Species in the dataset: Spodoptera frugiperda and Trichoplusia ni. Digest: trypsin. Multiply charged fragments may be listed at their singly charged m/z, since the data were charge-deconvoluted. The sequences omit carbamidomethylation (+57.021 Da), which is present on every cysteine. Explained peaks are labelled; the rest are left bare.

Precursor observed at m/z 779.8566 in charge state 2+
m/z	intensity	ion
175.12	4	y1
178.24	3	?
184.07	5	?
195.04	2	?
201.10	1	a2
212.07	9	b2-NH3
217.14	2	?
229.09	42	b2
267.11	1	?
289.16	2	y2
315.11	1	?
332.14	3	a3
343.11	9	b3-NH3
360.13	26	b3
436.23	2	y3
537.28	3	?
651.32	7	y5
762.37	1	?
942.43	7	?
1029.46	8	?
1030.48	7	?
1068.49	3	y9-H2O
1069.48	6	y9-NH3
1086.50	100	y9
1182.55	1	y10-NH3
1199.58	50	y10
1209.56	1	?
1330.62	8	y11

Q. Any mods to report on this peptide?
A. No reportable modification.

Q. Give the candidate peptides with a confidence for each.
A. NNMLGSYQNTFNR
Estimated probability: 99%

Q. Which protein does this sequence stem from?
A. MOG interacting and ectopic P-granules protein 1 (LOC113495618, A0A7E5VPI2, Trichoplusia ni), residues 763 to 775.

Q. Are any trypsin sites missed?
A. Missed cleavages: none.

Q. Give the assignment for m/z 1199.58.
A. m/z 1199.58 is labelled y10, which refers to the last 10 residues (LGSYQNTFNR), charge 1+.